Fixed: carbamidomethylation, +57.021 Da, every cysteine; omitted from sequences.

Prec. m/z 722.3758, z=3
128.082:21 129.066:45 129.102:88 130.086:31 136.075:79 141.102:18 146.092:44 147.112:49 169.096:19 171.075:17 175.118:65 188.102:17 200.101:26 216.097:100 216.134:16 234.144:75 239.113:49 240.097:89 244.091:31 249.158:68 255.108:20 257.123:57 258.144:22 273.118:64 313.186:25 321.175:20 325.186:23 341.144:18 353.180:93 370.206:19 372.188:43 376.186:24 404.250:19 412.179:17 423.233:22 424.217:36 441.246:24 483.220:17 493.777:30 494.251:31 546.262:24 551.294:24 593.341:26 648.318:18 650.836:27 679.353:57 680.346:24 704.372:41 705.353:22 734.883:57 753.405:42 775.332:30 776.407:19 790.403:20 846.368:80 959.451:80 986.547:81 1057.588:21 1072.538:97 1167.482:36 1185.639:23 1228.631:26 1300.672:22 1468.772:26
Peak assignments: 147.11 (y1) | 234.14 (y2) | 404.25 (y4) | 648.32 (y6) | 776.41 (y7) | 986.55 (y9) | 493.78 (y9^2) | 1057.59 (y10) | 1185.64 (y12) | 1300.67 (y13) | 650.84 (y13^2) | 1468.77 (y15) | 734.88 (y15^2) | 257.12 (b2) | 370.21 (b3) | 441.25 (b4) | 129.10 (y1-H2O) | 130.09 (y1-NH3) | 216.13 (y2-H2O) | 790.40 (y16-NH3^2) | 239.11 (b2-H2O) | 240.10 (b2-NH3) | 353.18 (b3-NH3) | 423.23 (b4-H2O) | 424.22 (b4-NH3) | 551.29 (b5-H2O) | 679.35 (b6-H2O) | 129.07 (internal GA) | 141.10 (internal PA-CO) | 169.10 (internal PA) | 200.10 (internal AQ) | 244.09 (internal AN[Deamidated]G) | 258.14 (internal KE) | 313.19 (internal QLA) | 341.14 (internal PAN[Deamidated]G) | 412.18 (internal QPAN[Deamidated]) | 483.22 (internal PAN[Deamidated]GAA)
Rank 1: QQLAQQPAN[Deamidated]GAAPLKEDAVSK (99%)
Mods: deamidation on N9; Molecular formula: C92H153N27O33; Precursor mass error: -3.2 ppm; Share of listed intensity explained: 53%; Bonds covered: 13 of 20; Organism: Mus musculus; Observed mass: 2164.106 Da; Residues whose order the peaks leave open: P7-A8, G10-A11, P13-L14, E16-D17, A18-V19

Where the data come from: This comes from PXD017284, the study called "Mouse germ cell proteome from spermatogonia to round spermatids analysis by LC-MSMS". The sample originates from Mus musculus. Recorded for this sample: material: male germ cells; fraction: fraction 1. The proteins were cleaved with trypsin. MS/MS on Q Exactive HF, fragmentation by HCD.